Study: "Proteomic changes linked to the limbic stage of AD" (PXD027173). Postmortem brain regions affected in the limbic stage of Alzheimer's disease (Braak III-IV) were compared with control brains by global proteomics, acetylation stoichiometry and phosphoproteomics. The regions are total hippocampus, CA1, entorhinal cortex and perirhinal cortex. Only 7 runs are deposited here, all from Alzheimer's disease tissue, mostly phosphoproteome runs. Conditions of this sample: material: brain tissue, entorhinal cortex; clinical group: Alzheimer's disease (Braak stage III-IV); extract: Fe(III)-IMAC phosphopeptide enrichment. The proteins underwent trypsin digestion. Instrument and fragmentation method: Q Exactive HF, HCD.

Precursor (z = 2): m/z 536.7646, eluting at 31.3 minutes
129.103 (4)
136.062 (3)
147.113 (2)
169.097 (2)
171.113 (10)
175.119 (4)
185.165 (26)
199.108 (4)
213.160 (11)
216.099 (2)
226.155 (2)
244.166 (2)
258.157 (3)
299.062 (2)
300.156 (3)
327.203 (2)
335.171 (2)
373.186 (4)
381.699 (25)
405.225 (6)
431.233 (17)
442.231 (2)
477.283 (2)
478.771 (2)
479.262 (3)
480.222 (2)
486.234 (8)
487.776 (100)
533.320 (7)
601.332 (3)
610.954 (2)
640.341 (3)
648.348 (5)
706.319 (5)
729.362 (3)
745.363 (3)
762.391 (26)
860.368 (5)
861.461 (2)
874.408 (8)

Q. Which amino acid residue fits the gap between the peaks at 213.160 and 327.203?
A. Measured gap 114.043 versus residue mass 114.043: a match to asparagine (N).

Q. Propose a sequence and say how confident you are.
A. LVNDKFT[+79.9663]R
Confidence: high

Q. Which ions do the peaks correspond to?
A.
ion	m/z
y1	175.12
a2	185.17
b2	213.16
y2-H3PO4	258.16
b3	327.20
y6-H3PO4++	381.70
y3-H3PO4	405.23
y7-H3PO4++	431.23
b4	442.23
y7++	480.22
precursor-H3PO4++	487.78
y4-H3PO4	533.32
y5-H3PO4	648.35
y6-H3PO4	762.39
y6	860.37
y7-H3PO4	861.46

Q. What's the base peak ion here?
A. The ion precursor-H3PO4++ accounts for m/z 487.776: the whole peptide after loss of phosphoric acid.

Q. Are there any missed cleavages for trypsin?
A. Count: 1. Location: after K5.

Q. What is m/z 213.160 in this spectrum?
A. Peak m/z 213.160 -> b2: the first 2 residues (LV), charge 1+.

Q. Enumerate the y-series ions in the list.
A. y1, y6 and y7.